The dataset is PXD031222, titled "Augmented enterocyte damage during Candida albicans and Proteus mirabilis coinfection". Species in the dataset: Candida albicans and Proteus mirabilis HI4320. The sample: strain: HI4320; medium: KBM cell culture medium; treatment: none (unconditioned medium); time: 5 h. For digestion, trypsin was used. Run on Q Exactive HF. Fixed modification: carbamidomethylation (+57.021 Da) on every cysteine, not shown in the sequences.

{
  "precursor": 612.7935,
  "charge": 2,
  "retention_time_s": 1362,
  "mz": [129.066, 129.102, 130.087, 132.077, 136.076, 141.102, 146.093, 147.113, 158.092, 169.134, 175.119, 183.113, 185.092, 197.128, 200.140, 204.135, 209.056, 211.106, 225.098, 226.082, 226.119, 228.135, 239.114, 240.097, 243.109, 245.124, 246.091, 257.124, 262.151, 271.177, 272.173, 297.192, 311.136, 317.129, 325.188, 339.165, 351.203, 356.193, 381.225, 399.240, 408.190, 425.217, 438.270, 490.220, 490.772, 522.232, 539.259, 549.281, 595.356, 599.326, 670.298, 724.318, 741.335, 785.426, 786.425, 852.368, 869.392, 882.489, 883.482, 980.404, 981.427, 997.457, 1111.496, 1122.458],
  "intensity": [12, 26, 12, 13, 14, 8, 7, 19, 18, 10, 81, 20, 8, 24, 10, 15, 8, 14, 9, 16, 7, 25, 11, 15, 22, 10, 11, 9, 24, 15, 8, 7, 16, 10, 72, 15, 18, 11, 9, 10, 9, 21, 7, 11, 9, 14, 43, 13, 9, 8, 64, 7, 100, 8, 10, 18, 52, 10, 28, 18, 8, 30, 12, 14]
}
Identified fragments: 136.08: immonium Y, 158.09: y1-NH3, 175.12: y1, 200.14: a2, 211.11: b2-NH3, 228.14: b2, 243.11: internal-NQ, 245.12: y2-NH3, 246.09: internal-MN, 257.12: internal-QQ, 262.15: y2, 317.13: internal-AMN, 339.17: b3-NH3, 356.19: b3, 408.19: y3-NH3, 425.22: y3, 490.22: y8-H2O++, 522.23: y4-NH3, 539.26: y4, 670.30: y5, 741.34: y6, 852.37: y7-NH3, 869.39: y7, 997.46: y8, 1111.50: y9
Suggested sequence: INQQAMNYSR, 99%
Molecular formula: C50H81N17O17S
Bond coverage: 9 of 9
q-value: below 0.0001
Neutral mass: 1223.572 Da
Order not fixed by the main ion series: none